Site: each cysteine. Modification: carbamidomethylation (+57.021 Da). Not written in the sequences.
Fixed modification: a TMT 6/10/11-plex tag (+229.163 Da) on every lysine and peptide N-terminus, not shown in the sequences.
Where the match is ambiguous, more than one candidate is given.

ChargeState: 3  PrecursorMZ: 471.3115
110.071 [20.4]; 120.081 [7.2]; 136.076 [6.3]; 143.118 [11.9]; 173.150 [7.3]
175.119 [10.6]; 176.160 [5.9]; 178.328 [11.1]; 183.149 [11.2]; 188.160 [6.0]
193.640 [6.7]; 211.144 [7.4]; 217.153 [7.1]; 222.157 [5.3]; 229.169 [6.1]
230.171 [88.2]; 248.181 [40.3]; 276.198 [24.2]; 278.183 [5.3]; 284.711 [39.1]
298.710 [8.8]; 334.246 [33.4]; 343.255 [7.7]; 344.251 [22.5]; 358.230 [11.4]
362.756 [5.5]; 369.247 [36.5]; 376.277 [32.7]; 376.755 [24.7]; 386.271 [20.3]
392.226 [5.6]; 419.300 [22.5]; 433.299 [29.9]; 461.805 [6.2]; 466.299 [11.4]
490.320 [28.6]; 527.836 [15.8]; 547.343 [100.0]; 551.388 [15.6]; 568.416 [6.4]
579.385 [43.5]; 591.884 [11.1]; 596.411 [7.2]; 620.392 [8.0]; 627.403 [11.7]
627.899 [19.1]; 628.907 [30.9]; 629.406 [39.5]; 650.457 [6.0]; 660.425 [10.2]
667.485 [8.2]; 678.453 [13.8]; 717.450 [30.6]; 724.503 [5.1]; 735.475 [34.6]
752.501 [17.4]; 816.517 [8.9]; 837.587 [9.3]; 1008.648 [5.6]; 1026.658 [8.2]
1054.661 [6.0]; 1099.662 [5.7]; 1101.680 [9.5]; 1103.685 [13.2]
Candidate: RPIVGLGGGK 99%
Calculated monoisotopic mass: 1410.9077 Da | Matched intensity: 50% | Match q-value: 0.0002 | Neutral mass: 1410.913 Da
Peak assignments: 183.149 [int. PI-CO], 193.640 [b_1²⁺], 211.144 [int. PI], 217.153 [y_2²⁺], 230.171 [tag ion], 298.710 [b_3²⁺], 376.277 [y_1], 376.755 [b_5²⁺], 386.271 [b_1], 433.299 [y_2], 461.805 [b_7²⁺], 466.299 [b_2-NH3], 490.320 [y_3], 547.343 [y_4], 568.416 [a_3], 579.385 [b_3-NH3], 596.411 [b_3], 660.425 [y_5], 678.453 [b_4-NH3], 717.450 [y_6], 724.503 [a_5], 735.475 [b_5-NH3], 752.501 [b_5], 816.517 [y_7], 1026.658 [y_9]

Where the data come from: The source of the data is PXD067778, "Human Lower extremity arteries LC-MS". In terms of species, the sample is from Homo sapiens. The study screens proteins in lower extremity arteries from patients with type 2 diabetes and from non-diabetic controls to find therapeutic targets for diabetic vascular complications. Three diabetic and three control artery samples, obtained at amputation, were labelled with a 6-plex TMT and measured together in repeated injections. Sample conditions: material: lower extremity artery. Proteins were subjected to digestion with trypsin. Acquisition: HCD on TripleTOF 5600.